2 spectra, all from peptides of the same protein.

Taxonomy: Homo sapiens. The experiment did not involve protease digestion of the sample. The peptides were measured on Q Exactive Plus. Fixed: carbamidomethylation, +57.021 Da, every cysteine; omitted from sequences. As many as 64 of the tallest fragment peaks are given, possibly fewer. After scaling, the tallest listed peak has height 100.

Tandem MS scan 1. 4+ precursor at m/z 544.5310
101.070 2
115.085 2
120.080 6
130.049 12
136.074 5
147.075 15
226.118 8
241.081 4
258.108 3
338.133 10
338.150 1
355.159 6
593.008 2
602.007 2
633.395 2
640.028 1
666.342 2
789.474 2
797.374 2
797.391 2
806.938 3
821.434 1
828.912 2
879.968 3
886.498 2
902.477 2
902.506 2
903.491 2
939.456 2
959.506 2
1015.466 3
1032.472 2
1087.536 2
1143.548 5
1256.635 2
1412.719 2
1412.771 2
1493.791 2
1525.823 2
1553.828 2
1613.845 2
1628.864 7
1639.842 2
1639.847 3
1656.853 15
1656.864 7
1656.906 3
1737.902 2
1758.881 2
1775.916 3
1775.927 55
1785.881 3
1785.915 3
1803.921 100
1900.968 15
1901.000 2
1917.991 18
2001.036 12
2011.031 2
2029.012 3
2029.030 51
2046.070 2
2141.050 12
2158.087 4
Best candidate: YSMRKMSMKIRPFFPQQ
Est. probability: 99%
Alternative assignments: n/a
Explained peaks:
101.070 2 Q immonium
115.085 2 ?
120.080 6 F immonium
130.049 12 y(1)-NH3
136.074 5 Y immonium
147.075 15 y(1)
226.118 8 int PQ
241.081 4 ?
258.108 3 y(2)-NH3
338.133 10 ?
338.150 1 ?
355.159 6 y(3)-NH3
593.008 2 ?
602.007 2 ?
633.395 2 ?
640.028 1 ?
666.342 2 b(5)
789.474 2 ?
797.374 2 b(6)
797.391 2 ?
806.938 3 ?
821.434 1 ?
828.912 2 ?
879.968 3 ?
886.498 2 ?
902.477 2 b(14)++
902.506 2 ?
903.491 2 ?
939.456 2 ?
959.506 2 ?
1015.466 3 b(8)
1032.472 2 ?
1087.536 2 ?
1143.548 5 b(9)
1256.635 2 b(10)
1412.719 2 b(11)
1412.771 2 ?
1493.791 2 ?
1525.823 2 ?
1553.828 2 ?
1613.845 2 ?
1628.864 7 a(13)
1639.842 2 b(13)-NH3
1639.847 3 ?
1656.853 15 b(13)
1656.864 7 ?
1656.906 3 ?
1737.902 2 ?
1758.881 2 ?
1775.916 3 ?
1775.927 55 y(14)-H2O
1785.881 3 ?
1785.915 3 b(14)-H2O
1803.921 100 b(14)
1900.968 15 b(15)
1901.000 2 ?
1917.991 18 ?
2001.036 12 a(16)
2011.031 2 b(16)-H2O
2029.012 3 ?
2029.030 51 b(16)
2046.070 2 ?
2141.050 12 ?
2158.087 4 ?

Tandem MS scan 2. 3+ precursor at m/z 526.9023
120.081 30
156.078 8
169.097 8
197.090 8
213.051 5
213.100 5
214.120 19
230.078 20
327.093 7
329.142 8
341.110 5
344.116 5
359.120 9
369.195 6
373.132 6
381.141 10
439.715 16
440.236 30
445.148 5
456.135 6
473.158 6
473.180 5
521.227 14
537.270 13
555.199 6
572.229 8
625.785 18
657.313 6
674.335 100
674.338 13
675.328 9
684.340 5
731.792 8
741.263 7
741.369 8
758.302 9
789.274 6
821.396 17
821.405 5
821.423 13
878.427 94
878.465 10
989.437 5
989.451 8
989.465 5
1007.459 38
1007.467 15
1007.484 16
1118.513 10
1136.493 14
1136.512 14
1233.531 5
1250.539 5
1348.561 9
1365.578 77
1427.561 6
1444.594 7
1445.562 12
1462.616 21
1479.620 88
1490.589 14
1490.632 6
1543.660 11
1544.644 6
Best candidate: VNDNEEGFFSARGH
Est. probability: 99%
Alternative assignments: n/a
Explained peaks:
120.081 30 F immonium
156.078 8 y(1)
169.097 8 ?
197.090 8 b(2)-NH3
213.051 5 ?
213.100 5 y(2)
214.120 19 b(2)
230.078 20 int ND
327.093 7 ?
329.142 8 b(3)
341.110 5 int DNE-H2O
344.116 5 ?
359.120 9 int DNE
369.195 6 y(3)
373.132 6 int NEE
381.141 10 ?
439.715 16 y(8)++
440.236 30 y(4)
445.148 5 ?
456.135 6 ?
473.158 6 ?
473.180 5 ?
521.227 14 precursor-NH3+++
537.270 13 ?
555.199 6 b(5)-NH3
572.229 8 b(5)
625.785 18 y(11)++
657.313 6 y(6)-NH3
674.335 100 ?
674.338 13 y(6)
675.328 9 ?
684.340 5 ?
731.792 8 y(13)-NH3++
741.263 7 b(7)-NH3
741.369 8 ?
758.302 9 b(7)
789.274 6 ?
821.396 17 ?
821.405 5 y(7)
821.423 13 ?
878.427 94 y(8)
878.465 10 ?
989.437 5 ?
989.451 8 ?
989.465 5 y(9)-H2O
1007.459 38 ?
1007.467 15 y(9)
1007.484 16 ?
1118.513 10 y(10)-H2O
1136.493 14 ?
1136.512 14 y(10)
1233.531 5 y(11)-NH3
1250.539 5 y(11)
1348.561 9 y(12)-NH3
1365.578 77 y(12)
1427.561 6 ?
1444.594 7 ?
1445.562 12 ?
1462.616 21 y(13)-NH3
1479.620 88 y(13)
1490.589 14 ?
1490.632 6 ?
1543.660 11 ?
1544.644 6 ?

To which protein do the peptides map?
Fibrinogen beta chain (FGB, P02675).

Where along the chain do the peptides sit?
VNDNEEGFFSARGH (33-46), YSMRKMSMKIRPFFPQQ (475-491).

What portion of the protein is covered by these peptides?
Of 491 residues, they cover 31 (6%).